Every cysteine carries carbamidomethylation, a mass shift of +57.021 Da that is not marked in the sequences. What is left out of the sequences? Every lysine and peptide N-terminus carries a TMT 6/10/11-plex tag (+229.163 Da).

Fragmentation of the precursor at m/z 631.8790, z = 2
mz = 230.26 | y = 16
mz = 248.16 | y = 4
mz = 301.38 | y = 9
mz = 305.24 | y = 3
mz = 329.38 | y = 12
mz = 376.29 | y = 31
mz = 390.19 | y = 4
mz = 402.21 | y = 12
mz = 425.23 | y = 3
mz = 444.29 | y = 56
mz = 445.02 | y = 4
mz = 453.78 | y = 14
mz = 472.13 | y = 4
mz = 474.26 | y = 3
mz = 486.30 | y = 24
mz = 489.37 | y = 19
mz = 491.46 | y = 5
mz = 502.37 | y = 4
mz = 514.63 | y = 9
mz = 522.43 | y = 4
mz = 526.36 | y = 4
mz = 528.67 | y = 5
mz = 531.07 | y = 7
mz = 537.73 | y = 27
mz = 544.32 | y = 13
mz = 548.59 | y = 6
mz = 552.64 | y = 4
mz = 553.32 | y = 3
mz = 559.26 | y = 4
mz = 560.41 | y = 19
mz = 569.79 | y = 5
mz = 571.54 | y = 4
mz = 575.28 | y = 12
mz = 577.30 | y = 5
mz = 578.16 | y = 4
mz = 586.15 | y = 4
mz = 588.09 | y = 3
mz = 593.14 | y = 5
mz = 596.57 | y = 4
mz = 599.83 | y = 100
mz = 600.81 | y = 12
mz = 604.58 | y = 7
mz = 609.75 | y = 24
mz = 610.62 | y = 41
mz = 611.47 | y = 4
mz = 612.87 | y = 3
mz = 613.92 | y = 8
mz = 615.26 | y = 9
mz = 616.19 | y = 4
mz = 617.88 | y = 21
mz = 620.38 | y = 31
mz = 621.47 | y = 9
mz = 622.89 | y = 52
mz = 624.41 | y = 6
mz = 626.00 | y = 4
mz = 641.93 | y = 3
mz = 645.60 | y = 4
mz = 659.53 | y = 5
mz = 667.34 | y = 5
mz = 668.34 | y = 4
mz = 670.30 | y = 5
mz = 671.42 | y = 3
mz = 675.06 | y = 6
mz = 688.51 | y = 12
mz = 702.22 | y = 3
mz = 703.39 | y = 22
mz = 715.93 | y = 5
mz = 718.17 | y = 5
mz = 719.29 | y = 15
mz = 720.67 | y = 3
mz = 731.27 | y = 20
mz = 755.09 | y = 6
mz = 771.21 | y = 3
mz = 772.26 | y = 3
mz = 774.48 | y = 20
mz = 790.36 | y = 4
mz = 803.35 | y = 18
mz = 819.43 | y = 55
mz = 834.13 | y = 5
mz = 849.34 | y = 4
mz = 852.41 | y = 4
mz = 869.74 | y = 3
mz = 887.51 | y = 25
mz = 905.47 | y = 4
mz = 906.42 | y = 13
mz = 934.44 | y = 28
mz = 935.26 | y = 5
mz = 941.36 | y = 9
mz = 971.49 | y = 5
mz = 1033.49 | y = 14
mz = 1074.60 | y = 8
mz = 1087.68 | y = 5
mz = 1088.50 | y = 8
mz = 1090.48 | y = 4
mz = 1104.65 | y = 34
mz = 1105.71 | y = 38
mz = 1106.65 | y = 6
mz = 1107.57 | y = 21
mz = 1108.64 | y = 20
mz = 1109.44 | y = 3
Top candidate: VDMQALK, secure
Monoisotopic mass: 1261.7470 Da | Explained intensity: 31% | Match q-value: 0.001 | Source protein: Protein kinase domain-containing protein (PAPYR_3633, A0ABQ8UM37) | Organism: Paratrimastix pyriformis | Neutral mass: 1261.743 Da
Interpreted peaks:
301.38: a1
329.38: b1
376.29: y1
444.29: b2
489.37: y2
560.41: y3
575.28: b3
622.89: precursor-18^2+
688.51: y4
703.39: b4
774.48: b5
819.43: y5
887.51: b6
934.44: y6
935.26: y6 13C

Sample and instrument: Sample species: Paratrimastix pyriformis. Experimental condition: material: cells; tmt channels: differential centrifugation subcellular fractions (LOPIT). The protease used was trypsin. MS instrument: Orbitrap Fusion | fragmentation: CID. Fragments were measured at unit resolution, so match them within 0.5 m/z.